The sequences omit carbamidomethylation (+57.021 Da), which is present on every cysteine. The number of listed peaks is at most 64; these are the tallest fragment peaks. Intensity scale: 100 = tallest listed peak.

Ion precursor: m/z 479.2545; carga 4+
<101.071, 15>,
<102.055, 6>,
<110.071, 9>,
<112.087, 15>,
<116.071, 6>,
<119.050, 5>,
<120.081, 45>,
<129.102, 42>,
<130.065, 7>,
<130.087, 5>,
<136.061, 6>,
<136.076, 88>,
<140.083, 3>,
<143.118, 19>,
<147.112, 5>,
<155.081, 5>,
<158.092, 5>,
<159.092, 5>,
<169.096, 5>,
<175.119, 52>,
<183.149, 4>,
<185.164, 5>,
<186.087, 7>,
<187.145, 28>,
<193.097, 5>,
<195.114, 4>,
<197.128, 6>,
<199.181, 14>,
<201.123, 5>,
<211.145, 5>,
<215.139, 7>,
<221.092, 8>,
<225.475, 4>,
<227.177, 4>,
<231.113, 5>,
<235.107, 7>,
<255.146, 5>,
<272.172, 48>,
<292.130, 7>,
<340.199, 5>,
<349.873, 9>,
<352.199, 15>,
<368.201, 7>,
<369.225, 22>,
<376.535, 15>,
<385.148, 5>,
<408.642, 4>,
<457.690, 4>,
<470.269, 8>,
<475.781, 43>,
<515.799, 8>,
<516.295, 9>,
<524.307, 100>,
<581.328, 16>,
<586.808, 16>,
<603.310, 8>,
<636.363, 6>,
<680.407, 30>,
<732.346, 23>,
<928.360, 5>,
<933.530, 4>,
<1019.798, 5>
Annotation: 175.119 y1 +R | 272.172 y2 +P | 369.225 y3 +P | 470.269 y4 +T | 680.407 y6 +PI | 475.781 y9++ +GGR | 524.307 y10++ +P | 349.873 y10+++ | 581.328 y11++ +N | 221.092 b2 +YG | 158.092 y1-NH3 | 255.146 y2-NH3 | 352.199 y3-NH3 | 933.530 y9-NH3 | 515.799 y10-NH3++ | 193.097 a2 | 155.081 internal PG | 183.149 internal PI-CO | 186.087 internal GQ | 187.145 internal IT-CO | 195.114 internal PP | 197.128 internal IT-H2O | 211.145 internal PI | 215.139 internal IT | 235.107 internal FS | 292.130 internal FSG | 368.201 internal PGGR | 101.071 immonium Q | 112.087 immonium R-NH3 | 120.081 immonium F | 136.076 immonium Y
Possible identities:
  YGQFSGLNPGGRPITPPR: 99%
Elemental formula: C86H132N26O24
Monoisotopic mass: 1912.9908 Da
Share of listed intensity explained: 71%
Backbone bonds with an ion: 9 of 17
Taxon: Homo sapiens
Precursor neutral mass: 1912.989 Da
Order taken from the database: Y1-G2, Q3-L7, G10-R12, P13-I14

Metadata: The sample is from Homo sapiens. Recorded for this sample: strain: HUVEC (primary human umbilical vein endothelial cells); material: endothelial cells; treatment: interleukin 1-beta; extract: nuclear protein fraction; method: label-free DDA, Q Exactive. The protease used was trypsin. Fragmentation mode: HCD.